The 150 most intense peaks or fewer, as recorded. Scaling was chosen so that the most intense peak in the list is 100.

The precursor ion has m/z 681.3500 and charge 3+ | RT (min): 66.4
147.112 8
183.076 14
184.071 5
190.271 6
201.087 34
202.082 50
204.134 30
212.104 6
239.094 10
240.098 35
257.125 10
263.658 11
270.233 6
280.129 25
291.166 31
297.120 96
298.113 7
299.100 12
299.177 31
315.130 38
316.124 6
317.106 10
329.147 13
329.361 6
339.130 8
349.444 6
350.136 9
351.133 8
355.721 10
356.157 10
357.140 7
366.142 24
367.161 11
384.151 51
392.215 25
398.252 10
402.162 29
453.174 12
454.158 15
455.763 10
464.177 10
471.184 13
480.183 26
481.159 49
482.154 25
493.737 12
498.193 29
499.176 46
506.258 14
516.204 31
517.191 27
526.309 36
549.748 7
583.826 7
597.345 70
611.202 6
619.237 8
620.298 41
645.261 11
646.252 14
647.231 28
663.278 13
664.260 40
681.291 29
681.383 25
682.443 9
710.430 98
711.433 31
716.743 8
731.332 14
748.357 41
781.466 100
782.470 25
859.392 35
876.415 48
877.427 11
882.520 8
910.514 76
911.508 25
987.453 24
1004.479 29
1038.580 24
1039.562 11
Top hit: RLQQALAEQQQQNNTSGK
Estimated confidence: secure
Mods: none
Molecular formula: C82H140N30O31
Monoisotopic mass: 2041.0301 Da
Precursor error: -0.9 ppm
Bonds covered: 15 of 17
Residues the ladder does not order: R1-Q3
Assigned peaks: y1 147.11, y2 204.13, y3 291.17, y4 392.22, y5 506.26, y6 620.30, y7 748.36, y8 876.42, y9 1004.48, b3 398.25, b4 526.31, b4^2 263.66, b5 597.35, b5^2 299.18, b6 710.43, b6^2 355.72, b7 781.47, b8 910.51, b8^2 455.76, b9 1038.58, b10^2 583.83, y7-NH3 731.33, y8-NH3 859.39, y9-NH3 987.45, y9-H2O^2 493.74, a8 882.52, internal-AE-H2O 183.08, internal-AE 201.09, internal-QQ 257.13, internal-AEQ 329.15, b6+i 711.43, b7+i 782.47

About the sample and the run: Sample from Homo sapiens. The sample: material: glioblastoma cell line cells. Fragmentation method: HCD.